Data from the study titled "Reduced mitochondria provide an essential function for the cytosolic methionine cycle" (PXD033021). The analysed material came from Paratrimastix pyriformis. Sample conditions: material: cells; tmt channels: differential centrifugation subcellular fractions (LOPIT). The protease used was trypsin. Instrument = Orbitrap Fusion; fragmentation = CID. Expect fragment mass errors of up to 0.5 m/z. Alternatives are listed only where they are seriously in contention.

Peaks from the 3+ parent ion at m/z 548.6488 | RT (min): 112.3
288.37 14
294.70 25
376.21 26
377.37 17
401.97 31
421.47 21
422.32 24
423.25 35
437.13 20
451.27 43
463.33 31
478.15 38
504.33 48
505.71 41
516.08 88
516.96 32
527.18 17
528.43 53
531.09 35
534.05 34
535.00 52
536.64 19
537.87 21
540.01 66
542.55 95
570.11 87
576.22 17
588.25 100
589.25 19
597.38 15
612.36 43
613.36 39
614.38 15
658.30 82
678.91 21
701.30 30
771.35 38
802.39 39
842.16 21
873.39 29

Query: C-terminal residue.
Residue: arginine (R).

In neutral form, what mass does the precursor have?
1642.925 Da, i.e. (m/z − 1.00728) × 3.

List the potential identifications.
(tmt)-EADLLATLHYIR - near certain, 99%

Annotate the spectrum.
  294.70 y4^2
  401.97 y6^2
  437.13 y7^2
  451.27 y3
  463.33 b7-H2O^2
  527.18 b3-H2O
  542.55 precursor-H2O^3
  588.25 y4
  589.25 y4 M+1
  597.38 b9^2
  658.30 b4
  678.91 b10^2
  701.30 y5
  771.35 b5
  802.39 y6
  873.39 y7

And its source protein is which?
Uncharacterized protein (PAPYR_10769, A0ABQ8U7W0), residues 314 to 325.

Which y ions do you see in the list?
y3, y4, y5, y6 and y7.